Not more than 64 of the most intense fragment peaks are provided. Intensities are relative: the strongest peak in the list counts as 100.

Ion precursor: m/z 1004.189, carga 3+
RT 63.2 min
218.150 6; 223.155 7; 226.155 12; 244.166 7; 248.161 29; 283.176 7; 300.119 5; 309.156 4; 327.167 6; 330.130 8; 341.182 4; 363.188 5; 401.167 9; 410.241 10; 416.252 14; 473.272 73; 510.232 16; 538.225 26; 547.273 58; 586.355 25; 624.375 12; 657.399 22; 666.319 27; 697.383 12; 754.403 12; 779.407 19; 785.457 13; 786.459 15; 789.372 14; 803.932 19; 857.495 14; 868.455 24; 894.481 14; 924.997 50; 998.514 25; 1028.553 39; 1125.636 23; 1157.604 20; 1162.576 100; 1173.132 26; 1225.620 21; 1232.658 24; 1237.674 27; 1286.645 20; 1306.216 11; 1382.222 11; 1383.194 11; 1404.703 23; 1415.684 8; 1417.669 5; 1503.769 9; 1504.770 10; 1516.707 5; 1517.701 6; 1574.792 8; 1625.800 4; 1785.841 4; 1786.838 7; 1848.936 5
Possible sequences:
1) AEEAHKIFEGLGPKVELPLYNQPSDTK - confident
Modifications: none | Elemental formula: C136H212N34O43 | Calculated mass: 3009.5448 Da | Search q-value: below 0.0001 | Source protein: Nuclear receptor corepressor 1 (Ncor1, Q60974) | Taxon: Mus musculus
Fragment assignments:
mz,ion
226.16,int PK
248.16,y2
283.18,int GPK
300.12,int PSD
330.13,b3
363.19,y3
401.17,b4
510.23,a5
538.23,b5
547.27,y5
666.32,b6
754.40,b14 2+
779.41,b7
789.37,y7
803.93,b15 2+
868.46,b16 2+
894.48,y24 3+
925.00,b17 2+
998.51,p-NH3 3+
1162.58,y10
1173.13,y21 2+
1225.62,b11
1232.66,b22 2+
1404.70,y12
1503.77,y13
1504.77,y13 isotope

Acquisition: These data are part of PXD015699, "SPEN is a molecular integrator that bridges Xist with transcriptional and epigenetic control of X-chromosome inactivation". This sample is of Mus musculus origin. The sample: material: nuclear extract; extract: GFP-trap immunoprecipitate. For digestion, trypsin was used. The fragmentation method was HCD, and the measurements were made on Q Exactive HF-X.